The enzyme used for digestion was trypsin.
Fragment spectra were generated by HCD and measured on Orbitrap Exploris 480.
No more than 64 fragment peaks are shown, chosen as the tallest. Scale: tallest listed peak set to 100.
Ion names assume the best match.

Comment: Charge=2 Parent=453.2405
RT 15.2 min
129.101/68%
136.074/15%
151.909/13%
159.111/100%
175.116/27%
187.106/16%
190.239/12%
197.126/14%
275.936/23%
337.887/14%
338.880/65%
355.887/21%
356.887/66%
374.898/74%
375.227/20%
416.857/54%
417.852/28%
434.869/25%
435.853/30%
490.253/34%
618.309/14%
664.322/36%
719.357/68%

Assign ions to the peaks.
- y1 +R, 175.12
- y3 +LS, 375.23
- y4 +D, 490.25
- y5 +Q, 618.31
- y6 +T, 719.36
- b2 +SV, 187.11
- a2, 159.11

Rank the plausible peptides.
SVTQDLSR
P(correct): 0.90